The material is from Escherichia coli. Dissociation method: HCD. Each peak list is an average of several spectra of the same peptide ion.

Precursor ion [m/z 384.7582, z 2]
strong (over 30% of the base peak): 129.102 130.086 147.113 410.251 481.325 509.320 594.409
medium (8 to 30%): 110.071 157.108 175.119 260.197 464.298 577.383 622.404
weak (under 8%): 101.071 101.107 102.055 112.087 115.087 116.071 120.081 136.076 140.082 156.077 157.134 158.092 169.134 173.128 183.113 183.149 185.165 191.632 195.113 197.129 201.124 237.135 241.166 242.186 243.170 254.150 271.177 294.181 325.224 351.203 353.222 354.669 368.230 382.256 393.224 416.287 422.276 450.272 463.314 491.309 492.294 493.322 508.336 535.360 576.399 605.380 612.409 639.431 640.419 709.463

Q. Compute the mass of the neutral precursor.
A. (m/z − 1.00728) × 2 = 767.502 Da.

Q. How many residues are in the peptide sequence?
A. 7 residues.

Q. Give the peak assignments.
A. 147.113 [y1] | 260.197 [y2] | 416.287 [y4] | 612.409 [y6] | 410.251 [b4] | 509.320 [b5] | 622.404 [b6] | 129.102 [y1-18] | 130.086 [y1-17] | 242.186 [y2-18] | 243.170 [y2-17] | 237.135 [b2-17] | 393.224 [b4-17] | 491.309 [b5-18] | 492.294 [b5-17] | 605.380 [b6-17] | 382.256 [a4] | 481.325 [a5] | 594.409 [a6] | 169.134 [internal PV-28] | 197.129 [internal PV] | 254.150 [internal PVG] | 353.222 [internal PVGV] | 101.107 [imm. K] | 112.087 [imm. R-17]

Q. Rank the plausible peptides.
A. RPVGVLK - high

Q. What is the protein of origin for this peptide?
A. Inorganic pyrophosphatase (ppa, P0A7A9), residues 89 to 95.

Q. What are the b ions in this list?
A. b4, b5 and b6.

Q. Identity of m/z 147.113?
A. m/z 147.113, ion y1, the last residue (K), charge 1+.

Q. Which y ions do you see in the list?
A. y1, y2, y4 and y6.